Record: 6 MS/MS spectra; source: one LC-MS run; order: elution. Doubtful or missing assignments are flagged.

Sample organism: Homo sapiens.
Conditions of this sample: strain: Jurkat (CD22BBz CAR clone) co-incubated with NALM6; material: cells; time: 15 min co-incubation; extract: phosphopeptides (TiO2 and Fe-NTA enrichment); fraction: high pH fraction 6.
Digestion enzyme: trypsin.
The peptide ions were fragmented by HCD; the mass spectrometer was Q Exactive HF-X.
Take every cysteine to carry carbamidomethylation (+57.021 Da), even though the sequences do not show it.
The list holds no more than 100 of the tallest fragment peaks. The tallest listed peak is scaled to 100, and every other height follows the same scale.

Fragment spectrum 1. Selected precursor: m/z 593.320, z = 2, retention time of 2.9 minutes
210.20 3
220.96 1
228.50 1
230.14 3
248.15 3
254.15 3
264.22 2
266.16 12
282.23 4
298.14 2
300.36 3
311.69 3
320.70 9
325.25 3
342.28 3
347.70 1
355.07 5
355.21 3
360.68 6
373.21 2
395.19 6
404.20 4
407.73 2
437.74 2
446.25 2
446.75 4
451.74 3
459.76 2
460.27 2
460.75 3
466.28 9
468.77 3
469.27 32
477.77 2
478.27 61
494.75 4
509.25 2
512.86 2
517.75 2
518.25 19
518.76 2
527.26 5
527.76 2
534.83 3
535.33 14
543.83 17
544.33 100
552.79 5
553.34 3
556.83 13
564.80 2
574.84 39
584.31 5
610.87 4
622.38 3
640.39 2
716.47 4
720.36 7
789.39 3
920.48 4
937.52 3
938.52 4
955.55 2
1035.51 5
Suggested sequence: R[Label:13C(6)]R[Label:13C(6)]S[Phospho]LDSIDK[Label:2H(4)]
Conf.: 90%
Competing matches: R[Label:13C(6)]R[Label:13C(6)]S[Phospho]LDSLDK[Label:2H(4)] - 5%
Mass alone cannot separate the I and L versions.
Peak labels for the leading candidate: 544.33 parent-H3PO4²⁺ | 469.27 b8-H3PO4²⁺ | 518.25 b8²⁺ | 266.16 y2 | 466.28 y4 | 720.36 b5 | 360.68 b5²⁺ | 395.19 b6-H2O²⁺ | 584.31 parent-H2O²⁺ | 1035.51 b8 | 938.52 b8-H3PO4+i | 404.20 b6²⁺ | 920.48 b7 | 789.39 b6-H2O | 325.25 b2 | 622.38 b5-H3PO4 | 937.52 b8-H3PO4 | 311.69 b5-H3PO4²⁺ | 451.74 b7-H2O²⁺ | 248.15 y2-H2O | 355.21 b6-H3PO4²⁺ | 509.25 b8-H2O²⁺ | 347.70 y6²⁺

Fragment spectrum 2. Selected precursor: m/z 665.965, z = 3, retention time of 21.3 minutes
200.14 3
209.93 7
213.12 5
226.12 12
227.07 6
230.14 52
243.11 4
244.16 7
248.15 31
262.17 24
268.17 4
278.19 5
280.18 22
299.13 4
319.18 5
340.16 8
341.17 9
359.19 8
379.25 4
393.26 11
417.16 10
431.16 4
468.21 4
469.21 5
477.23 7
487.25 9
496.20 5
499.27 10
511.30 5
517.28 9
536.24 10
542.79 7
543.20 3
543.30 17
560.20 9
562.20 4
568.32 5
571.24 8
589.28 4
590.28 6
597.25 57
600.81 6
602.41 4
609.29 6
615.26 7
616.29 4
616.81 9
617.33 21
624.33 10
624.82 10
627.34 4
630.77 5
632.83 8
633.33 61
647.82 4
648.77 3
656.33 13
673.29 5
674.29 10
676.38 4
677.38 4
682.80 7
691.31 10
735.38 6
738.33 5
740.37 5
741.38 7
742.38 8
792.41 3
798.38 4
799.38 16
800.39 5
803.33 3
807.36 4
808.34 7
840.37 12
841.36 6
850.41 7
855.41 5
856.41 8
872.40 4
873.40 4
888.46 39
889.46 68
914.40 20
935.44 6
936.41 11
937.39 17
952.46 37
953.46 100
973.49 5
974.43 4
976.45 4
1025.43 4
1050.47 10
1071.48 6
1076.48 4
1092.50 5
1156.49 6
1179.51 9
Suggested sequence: SR[Label:13C(6)]S[Phospho]PTPQNQDGDTM[Oxidation]VEK[Label:2H(4)]
Conf.: 80%
Competing matches: S[Phospho]R[Label:13C(6)]SPTPQNQDGDTM[Oxidation]VEK[Label:2H(4)] - 20%
The fragments leave the site open.
Peak labels for the leading candidate: 597.25 b5-H2O | 262.17 y2-H2O | 280.18 y2 | 914.40 y8 | 937.39 b8-NH3 | 799.38 y7 | 840.37 b7 | 936.41 b8-H2O | 691.31 y12²⁺ | 417.16 b3 | 517.28 b5-H3PO4 | 340.16 internal PQN | 742.38 b7-H3PO4 | 682.80 y12-NH3²⁺ | 615.26 b5 | 850.41 y8-CH4SO | 735.38 y7-CH4SO | 1156.49 y10 | 496.20 b4-H2O | 319.18 b3-H3PO4 | 469.21 b8-NH3²⁺ | 627.34 y5 | 379.25 y3 | 1025.43 y9-NH3 | 299.13 b5-H2O²⁺

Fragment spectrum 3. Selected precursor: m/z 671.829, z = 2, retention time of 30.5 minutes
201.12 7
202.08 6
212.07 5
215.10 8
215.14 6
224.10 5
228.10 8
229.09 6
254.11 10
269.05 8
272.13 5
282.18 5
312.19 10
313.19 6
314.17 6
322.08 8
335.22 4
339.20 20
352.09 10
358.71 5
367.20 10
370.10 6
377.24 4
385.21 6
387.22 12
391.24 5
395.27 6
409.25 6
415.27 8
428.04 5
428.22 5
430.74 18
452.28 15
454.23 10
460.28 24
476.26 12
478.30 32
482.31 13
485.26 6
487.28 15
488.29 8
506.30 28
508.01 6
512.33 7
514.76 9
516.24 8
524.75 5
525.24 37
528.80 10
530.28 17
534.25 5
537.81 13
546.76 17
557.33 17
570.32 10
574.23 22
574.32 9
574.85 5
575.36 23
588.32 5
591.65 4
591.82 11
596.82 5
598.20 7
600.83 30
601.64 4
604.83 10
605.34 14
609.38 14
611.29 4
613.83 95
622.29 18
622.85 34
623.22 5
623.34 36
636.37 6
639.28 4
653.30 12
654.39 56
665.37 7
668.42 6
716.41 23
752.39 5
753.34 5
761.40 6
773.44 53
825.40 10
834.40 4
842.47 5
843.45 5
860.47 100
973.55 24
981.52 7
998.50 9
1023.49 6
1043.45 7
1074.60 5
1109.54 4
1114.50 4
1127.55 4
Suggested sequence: S[Phospho]TTLSGPHSTIR[Label:13C(6)]
Conf.: 85%
Competing matches: ST[Phospho]TLSGPHSTIR[Label:13C(6)] - 10%
The fragments leave the site open.
Peak labels for the leading candidate: 860.47 y8 | 773.44 y7 | 622.85 parent-H3PO4²⁺ | 973.55 y9 | 716.41 y6 | 430.74 y8²⁺ | 487.28 y9²⁺ | 482.31 y4 | 537.81 y10²⁺ | 387.22 y7²⁺ | 528.80 y10-H2O²⁺ | 352.09 b3-H2O | 269.05 b2 | 370.10 b3 | 385.21 b4-H3PO4 | 395.27 y3 | 272.13 b3-H3PO4 | 843.45 y8-NH3 | 1074.60 y10 | 358.71 y6²⁺ | 588.32 y11²⁺ | 842.47 y8-H2O

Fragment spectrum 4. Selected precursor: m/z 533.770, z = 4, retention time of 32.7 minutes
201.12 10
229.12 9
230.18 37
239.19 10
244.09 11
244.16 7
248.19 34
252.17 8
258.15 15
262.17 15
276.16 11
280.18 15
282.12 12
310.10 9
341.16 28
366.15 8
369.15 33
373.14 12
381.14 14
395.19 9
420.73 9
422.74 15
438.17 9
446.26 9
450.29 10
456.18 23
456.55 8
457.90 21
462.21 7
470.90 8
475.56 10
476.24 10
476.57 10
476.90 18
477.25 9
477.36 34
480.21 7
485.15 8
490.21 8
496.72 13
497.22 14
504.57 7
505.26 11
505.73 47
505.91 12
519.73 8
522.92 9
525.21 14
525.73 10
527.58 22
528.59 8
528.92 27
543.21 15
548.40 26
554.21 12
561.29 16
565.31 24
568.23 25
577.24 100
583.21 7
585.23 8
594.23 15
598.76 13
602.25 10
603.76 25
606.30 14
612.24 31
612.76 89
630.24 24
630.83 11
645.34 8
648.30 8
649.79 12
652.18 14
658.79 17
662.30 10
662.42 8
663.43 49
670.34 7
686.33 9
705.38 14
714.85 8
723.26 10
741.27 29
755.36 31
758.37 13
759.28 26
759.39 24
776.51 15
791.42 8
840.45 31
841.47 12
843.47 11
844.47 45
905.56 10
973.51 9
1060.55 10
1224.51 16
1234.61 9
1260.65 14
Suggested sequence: VTK[Label:2H(4)]NEEPS[Phospho]EEEIDAPK[Label:2H(4)]PK[Label:2H(4)]
Conf.: 90%
Competing matches: -
Peak labels: 663.43 y6 | 230.18 y2-H2O | 477.36 y4 | 248.19 y2 | 548.40 y5 | 476.90 y12³⁺+i | 776.51 y7 | 705.38 b6 | 476.57 y12³⁺ | 201.12 b2 | 905.56 y8 | 239.19 y4²⁺ | 686.33 b12-H3PO4²⁺

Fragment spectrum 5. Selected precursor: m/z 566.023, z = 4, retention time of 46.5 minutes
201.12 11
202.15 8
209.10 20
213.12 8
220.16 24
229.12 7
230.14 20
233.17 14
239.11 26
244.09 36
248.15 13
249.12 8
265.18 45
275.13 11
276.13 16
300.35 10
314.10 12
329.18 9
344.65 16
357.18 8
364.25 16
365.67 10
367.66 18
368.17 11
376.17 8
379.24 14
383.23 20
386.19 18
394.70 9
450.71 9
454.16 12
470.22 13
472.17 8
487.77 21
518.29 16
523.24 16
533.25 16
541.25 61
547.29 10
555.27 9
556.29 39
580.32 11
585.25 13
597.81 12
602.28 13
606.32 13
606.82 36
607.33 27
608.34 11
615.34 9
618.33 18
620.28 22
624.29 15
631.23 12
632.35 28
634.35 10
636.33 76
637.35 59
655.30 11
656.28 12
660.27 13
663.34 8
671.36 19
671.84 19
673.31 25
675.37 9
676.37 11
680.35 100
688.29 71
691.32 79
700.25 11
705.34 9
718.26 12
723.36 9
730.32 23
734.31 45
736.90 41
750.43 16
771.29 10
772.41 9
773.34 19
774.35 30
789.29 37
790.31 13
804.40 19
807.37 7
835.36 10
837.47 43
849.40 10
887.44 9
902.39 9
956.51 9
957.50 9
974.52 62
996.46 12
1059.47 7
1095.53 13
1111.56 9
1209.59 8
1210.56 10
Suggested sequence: SK[Label:2H(4)]S[Phospho]EDSALFTHHSLGSEVNK[Label:2H(4)]
Conf.: 90%
Competing matches: S[Phospho]K[Label:2H(4)]SEDSALFTHHSLGSEVNK[Label:2H(4)] - 5%
The fragments leave the site open.
Peak labels for the leading candidate: 680.35 y12²⁺ | 691.32 b7-H3PO4 | 974.52 y9 | 637.35 y6 | 265.18 y2 | 837.47 y8 | 736.90 y13²⁺ | 556.29 y10²⁺ | 789.29 b7 | 606.82 y11²⁺ | 239.11 internal TH | 220.16 b2 | 620.28 b6-H3PO4 | 487.77 y9²⁺ | 671.36 y12-H2O²⁺ | 804.40 b8-H3PO4 | 671.84 y12-NH3²⁺ | 386.19 internal FTH | 750.43 y7 | 523.24 internal FTHH | 533.25 b5-H3PO4 | 364.25 y3 | 248.15 y2-NH3 | 597.81 y11-H2O²⁺ | 631.23 b5 | 718.26 b6 | 275.13 internal HH | 580.32 y5 | 201.12 internal SL | 700.25 b6-H2O | 368.17 internal FTH-H2O | 771.29 b7-H2O | 547.29 y10-H2O²⁺ | 1111.56 y10 | 902.39 b8 | 772.41 y14²⁺ | 957.50 y9-NH3 | 956.51 y9-H2O | 202.15 b2-H2O | 249.12 internal FT | 376.17 internal THH | 229.12 internal EV

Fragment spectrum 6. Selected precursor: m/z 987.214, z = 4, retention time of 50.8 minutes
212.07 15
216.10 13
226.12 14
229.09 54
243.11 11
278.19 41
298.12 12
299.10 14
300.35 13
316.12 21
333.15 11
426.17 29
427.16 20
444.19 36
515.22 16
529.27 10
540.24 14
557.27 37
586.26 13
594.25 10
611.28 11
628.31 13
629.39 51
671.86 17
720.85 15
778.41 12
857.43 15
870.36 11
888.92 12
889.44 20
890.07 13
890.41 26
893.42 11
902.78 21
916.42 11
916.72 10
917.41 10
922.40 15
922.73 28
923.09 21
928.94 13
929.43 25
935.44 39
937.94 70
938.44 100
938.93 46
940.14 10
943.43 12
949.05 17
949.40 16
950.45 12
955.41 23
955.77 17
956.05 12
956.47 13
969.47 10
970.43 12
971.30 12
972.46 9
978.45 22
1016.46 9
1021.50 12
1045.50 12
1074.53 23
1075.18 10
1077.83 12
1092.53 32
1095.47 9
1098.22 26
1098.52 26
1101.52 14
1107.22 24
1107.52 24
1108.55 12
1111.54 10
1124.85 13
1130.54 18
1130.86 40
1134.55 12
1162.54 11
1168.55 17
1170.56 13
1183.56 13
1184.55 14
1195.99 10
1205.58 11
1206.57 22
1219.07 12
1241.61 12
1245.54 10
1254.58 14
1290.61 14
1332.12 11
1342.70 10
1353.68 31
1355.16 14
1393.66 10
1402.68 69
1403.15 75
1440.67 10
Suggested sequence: NNSQIASGQNQPQAAAGSHQLSMGQPHNAAGPS[Phospho]PHTLR[Label:13C(6)]
Conf.: 98%
Competing matches: -
Peak labels: 1402.68 y27²⁺ | 229.09 b2 | 629.39 y5 | 1130.86 y33³⁺+i | 935.44 y27³⁺ | 557.27 b5 | 444.19 b4 | 1092.53 y10 | 1353.68 y27-H3PO4²⁺ | 426.17 b4-H2O | 1074.53 y10-H2O | 1206.57 y11 | 316.12 b3 | 427.16 b4-NH3 | 1130.54 y33³⁺ | 671.86 y13-H3PO4²⁺ | 720.85 y13²⁺ | 212.07 b2-NH3 | 226.12 internal AGP | 1184.55 b35³⁺ | 1254.58 y24²⁺ | 540.24 b5-NH3 | 299.10 b3-NH3 | 216.10 internal ASG | 1183.56 y22²⁺ | 628.31 b6 | 298.12 b3-H2O | 1219.07 y23²⁺ | 970.43 y18-NH3²⁺ | 1021.50 y9 | 1134.55 y22-H3PO4²⁺ | 1077.83 y31³⁺ | 950.45 y8 | 611.28 b6-NH3 | 1205.58 y24-H3PO4²⁺ | 893.42 y7 | 1342.70 y13-H3PO4 | 1111.54 y20²⁺ | 1440.67 y13 | 1393.66 y27-H2O²⁺ | 529.27 a5